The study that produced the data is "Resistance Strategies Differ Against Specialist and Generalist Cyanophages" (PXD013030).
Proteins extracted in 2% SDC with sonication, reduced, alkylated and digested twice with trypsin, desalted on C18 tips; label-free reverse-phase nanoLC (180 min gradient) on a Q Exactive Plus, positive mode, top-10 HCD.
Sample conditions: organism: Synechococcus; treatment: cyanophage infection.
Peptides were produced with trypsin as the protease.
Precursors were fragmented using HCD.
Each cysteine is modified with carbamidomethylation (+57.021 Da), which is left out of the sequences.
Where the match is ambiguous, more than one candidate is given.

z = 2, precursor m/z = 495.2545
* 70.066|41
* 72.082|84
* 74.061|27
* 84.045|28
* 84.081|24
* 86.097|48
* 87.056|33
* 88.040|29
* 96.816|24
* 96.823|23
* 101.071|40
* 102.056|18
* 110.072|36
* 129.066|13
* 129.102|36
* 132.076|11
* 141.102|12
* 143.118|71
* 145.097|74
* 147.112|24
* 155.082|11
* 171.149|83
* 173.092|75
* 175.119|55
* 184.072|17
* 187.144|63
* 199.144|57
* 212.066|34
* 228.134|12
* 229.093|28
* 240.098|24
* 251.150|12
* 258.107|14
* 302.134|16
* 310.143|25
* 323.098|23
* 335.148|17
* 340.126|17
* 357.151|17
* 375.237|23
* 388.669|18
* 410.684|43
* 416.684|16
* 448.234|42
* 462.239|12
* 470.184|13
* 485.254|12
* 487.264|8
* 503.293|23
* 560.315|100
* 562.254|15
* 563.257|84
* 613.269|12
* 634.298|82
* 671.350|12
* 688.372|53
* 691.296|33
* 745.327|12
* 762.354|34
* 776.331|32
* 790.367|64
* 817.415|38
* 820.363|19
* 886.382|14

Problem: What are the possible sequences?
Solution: TAEQGGASLR
Estimated confidence: 99%

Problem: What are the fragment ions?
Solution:
ion	m/z
y1	175.119
y3	375.237
y5	503.293
y6	560.315
y7	688.372
y8	817.415
b2	173.092
b3	302.134
y7-NH3	671.350
b2-H2O	155.082
b5-NH3	470.184
a1	74.061
a2	145.097
imm(E-H2O)	84.045
imm(L/I)	86.097
imm(Q)	101.071
imm(E)	102.056
Probably co-isolated: NNQADLCR, charge 2, m/z 495.72; its peaks: b2 229.093, y2 335.148, b3 357.151, y3 448.234, y4 563.257, y5 634.298, y6 762.354